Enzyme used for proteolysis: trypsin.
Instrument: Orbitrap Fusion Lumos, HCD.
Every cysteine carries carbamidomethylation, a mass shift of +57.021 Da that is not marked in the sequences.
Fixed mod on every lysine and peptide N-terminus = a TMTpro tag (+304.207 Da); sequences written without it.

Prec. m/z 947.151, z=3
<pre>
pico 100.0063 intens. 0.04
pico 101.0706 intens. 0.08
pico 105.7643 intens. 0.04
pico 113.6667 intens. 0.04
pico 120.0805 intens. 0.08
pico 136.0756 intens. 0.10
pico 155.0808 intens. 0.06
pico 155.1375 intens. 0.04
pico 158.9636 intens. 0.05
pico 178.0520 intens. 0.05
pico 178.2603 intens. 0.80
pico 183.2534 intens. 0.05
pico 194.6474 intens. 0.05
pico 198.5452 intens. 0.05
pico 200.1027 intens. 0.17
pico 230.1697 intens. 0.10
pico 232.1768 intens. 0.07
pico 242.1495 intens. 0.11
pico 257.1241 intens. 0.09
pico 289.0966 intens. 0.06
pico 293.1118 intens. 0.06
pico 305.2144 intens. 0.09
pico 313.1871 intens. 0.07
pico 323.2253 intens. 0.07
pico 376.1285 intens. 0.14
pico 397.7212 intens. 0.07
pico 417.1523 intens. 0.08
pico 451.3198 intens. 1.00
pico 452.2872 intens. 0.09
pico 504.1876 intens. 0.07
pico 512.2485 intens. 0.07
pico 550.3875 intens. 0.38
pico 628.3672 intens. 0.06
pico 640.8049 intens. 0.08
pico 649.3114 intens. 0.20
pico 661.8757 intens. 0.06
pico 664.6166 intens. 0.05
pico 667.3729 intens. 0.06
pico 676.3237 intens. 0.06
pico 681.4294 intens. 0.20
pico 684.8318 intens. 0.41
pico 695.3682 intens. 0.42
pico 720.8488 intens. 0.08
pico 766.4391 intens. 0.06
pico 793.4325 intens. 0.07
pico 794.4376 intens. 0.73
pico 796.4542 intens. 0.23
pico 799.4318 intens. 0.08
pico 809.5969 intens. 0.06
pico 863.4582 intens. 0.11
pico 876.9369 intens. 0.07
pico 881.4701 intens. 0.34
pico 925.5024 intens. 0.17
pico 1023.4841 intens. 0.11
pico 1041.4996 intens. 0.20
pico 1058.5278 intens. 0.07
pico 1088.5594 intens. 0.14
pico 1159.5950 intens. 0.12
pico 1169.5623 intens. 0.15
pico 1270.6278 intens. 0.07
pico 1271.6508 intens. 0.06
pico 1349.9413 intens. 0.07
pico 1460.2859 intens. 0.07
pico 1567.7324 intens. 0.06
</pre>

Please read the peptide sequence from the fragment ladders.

The neutral mass of the precursor (m/z 947.151, 3+) is 2838.431 Da.

From the C-terminus, the y series, with water plus one proton (19.018) as its origin:
y1 451.3198: +432.3020 = K(+304.21)
y2 550.3875: +99.0677 = V
y3 681.4294: +131.0419 = M
y4 796.4542: +115.0248 = D
y5 925.5024: +129.0482 = E
y6 1088.5594: +163.0570 = Y
y7 1159.5950: +71.0356 = A
Interval from the last y ion to the full peptide (MH+): 1679.84 = a gap (residues unknown)

In the b series, reading runs from the N-terminus and begins at a proton (1.007):
b1 452.2872: +451.2799 = F with the terminal +304.21
b3 695.3682: +243.0810 = perhaps D + Q, or E + N, or G + W (order unknown)
b4 794.4376: +99.0694 = V
b5 881.4701: +87.0325 = S
b6 1041.4996: +160.0295 = C(+57.02)
b7 1169.5623: +128.0627 = Q

Given the precursor mass, the b ion at 1169.5623 and the y ion at 1159.5950 break bonds that are 511.29 apart: a gap (residues unknown)

Result: F{243.0810}VSCQ{511.29}AYEDMVK, incomplete where a mass is shown.

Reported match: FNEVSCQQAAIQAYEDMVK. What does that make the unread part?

NE accounts for the 243.0810 gap (calc. 243.086).
QAAIQ accounts for the 511.29 gap (calc. 511.275).
Peptide mass: 2838.418 Da (calculated).

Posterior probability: 99%
Peaks accounted for: y1 451.3198, b4 794.4376, b3 695.3682, y2 550.3875, b5 881.4701, y4 796.4542, b6 1041.4996, y3 681.4294, internal QA 200.1027, y5 925.5024, b7 1169.5623, y6 1088.5594, internal SCQ 376.1285, y7 1159.5950, internal IQ 242.1495, b5-18 863.4582, immonium Y 136.0756, internal QQ 257.1241, tag ion 305.2144, b1 452.2872, immonium F 120.0805, internal CQQ 417.1523, immonium Q 101.0706, internal SCQQ 504.1876, internal AIQ 313.1871, y8-17 1270.6278, a4 766.4391, internal YE 293.1118, a3 667.3729, internal CQ 289.0966